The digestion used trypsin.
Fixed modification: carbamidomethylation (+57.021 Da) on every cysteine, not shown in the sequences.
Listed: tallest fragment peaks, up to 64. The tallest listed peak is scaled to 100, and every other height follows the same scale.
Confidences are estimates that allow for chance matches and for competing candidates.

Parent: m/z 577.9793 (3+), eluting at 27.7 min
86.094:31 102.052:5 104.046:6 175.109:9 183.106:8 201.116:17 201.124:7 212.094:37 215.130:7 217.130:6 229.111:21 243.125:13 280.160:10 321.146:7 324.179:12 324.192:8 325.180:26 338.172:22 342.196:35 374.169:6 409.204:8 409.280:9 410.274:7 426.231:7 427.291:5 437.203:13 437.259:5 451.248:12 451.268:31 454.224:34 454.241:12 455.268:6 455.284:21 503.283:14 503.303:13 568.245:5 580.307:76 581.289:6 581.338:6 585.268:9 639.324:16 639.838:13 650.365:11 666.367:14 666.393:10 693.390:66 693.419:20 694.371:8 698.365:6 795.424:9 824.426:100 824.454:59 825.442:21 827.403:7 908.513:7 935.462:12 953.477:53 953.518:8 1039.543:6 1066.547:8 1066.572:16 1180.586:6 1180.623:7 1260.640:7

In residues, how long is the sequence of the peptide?
Its length is 14 residues.

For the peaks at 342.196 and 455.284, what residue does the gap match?
The gap is 113.088, which matches leucine or isoleucine (L/I), residue mass 113.084.

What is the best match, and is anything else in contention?
EVLIPNLEMLELYR
Certainty: 0.99

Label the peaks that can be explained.
451.27 (y3); 580.31 (y4); 693.39 (y5); 824.43 (y6); 953.48 (y7); 1066.57 (y8); 1180.59 (y9); 639.32 (y10++); 342.20 (b3); 455.28 (b4); 666.39 (b6); 908.51 (b8); 1039.54 (b9); 935.46 (y7-H2O); 1260.64 (y10-NH3); 324.19 (b3-H2O); 201.12 (a2); 427.29 (a4); 454.22 (PNLE internal); 585.27 (PNLEM internal); 86.09 (imm L/I)

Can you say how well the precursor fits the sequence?
The theoretical value, m/z 577.9832, yields a relative error of -6.7 ppm.

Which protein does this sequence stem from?
HAD family hydrolase (BB406_04205, A0AAE5NZP8, Helicobacter pylori), residues 96 to 109; number of other genes with the same peptide: 15.